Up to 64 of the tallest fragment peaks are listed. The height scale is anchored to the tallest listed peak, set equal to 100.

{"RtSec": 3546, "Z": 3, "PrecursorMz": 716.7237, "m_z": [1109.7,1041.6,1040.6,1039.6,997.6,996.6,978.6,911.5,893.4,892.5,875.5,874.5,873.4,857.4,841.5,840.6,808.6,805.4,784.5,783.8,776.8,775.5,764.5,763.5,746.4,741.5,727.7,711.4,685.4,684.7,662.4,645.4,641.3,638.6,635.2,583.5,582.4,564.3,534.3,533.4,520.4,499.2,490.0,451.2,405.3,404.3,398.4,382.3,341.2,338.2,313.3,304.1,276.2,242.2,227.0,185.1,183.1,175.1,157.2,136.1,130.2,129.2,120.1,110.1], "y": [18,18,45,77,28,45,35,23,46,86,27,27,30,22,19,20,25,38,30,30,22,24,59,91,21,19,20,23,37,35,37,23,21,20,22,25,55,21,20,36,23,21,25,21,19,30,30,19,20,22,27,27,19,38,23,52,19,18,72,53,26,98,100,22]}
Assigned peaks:
ion	m/z
y3+	404.3
y4+	533.4
y5+	662.4
y6+	763.5
y6++	382.3
y7+	892.5
y8+	1039.6
y8++	520.4
y13++	783.8
y14++	840.6
b2+	185.1
b3+	242.2
b4+	341.2
b6+	582.4
b10+	996.6
b11+	1109.7
y1-H2O+	129.2
y5-NH3+	645.4
y6-NH3+	746.4
b6-H2O+	564.3
b10-H2O++	490.0
a2+	157.2
a4+	313.3
b15++ or b8+	808.6
immonium F	120.1
b6+ isotope	583.5
y7+ isotope	893.4
b10+ isotope	997.6
y8+ isotope	1040.6
Candidates:
1) ALGVKLPETSLFETEETRK [almost certain, 99%]
PTMs: none; Theoretical neutral mass: 2147.1474 Da; Intensity explained: 58%; Cleavages seen: 12 of 18; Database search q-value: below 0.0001; Measured neutral mass: 2147.149 Da; Order not shown by the fragments: A1-L2, P7-S10, T17-K19

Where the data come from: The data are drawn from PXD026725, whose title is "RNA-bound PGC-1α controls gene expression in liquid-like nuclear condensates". The biological source of the sample is Mus musculus. The digestion used trypsin. Expect fragment mass errors of up to 0.5 m/z.